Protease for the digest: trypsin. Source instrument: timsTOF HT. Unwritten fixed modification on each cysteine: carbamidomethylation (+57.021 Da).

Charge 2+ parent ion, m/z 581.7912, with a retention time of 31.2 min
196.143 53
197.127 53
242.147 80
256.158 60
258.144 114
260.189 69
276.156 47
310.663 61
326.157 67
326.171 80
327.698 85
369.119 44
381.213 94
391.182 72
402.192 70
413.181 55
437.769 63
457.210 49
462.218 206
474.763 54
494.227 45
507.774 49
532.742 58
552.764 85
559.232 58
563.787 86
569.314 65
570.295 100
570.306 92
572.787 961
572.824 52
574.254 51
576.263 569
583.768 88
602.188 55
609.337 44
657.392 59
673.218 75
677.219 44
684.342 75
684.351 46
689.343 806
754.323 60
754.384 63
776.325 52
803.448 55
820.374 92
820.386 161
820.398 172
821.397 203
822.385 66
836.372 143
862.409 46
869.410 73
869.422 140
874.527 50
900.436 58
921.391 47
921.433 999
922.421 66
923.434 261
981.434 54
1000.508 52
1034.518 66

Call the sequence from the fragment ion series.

The neutral mass of the precursor (m/z 581.7912, 2+) is 1161.568 Da.

Take water plus a proton (19.018) as the start and read the y series from the C-terminus:
y2 276.156: +257.138 = a gap, perhaps E + K, or R + T
y3 391.182: +115.026 = D
y4 462.218: +71.036 = A
y5 576.263: +114.045 = N
y6 689.343: +113.080 = L/I
y7 820.386: +131.043 = M
y8 921.433: +101.047 = T
y9 1034.518: +113.085 = L/I
What remains between the final y ion and the whole peptide (MH+)? 128.06 = Q

Together the steps give QLTMLNAD[gap 257.138], with each open stretch written as its mass. L stands for leucine or isoleucine, which have the same mass.

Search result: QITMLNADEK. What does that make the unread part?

257.138 Da is EK, whose residues add up to 257.138.
Whole peptide: calculated 1161.570 Da, measured 1161.568.

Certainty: 0.99
Peak labels:
mz,ion
921.43,y8
572.79,p-H2O²⁺
689.34,y6
576.26,y5
462.22,y4
820.39,y7
869.42,b8-H2O
258.14,y2-H2O
570.30,b5-NH3
326.17,b3-NH3
242.15,b2
684.34,b6-NH3
391.18,y3
1034.52,y9
569.31,b5-H2O
754.38,b7-H2O
559.23,y5-NH3
457.21,b4-NH3
276.16,y2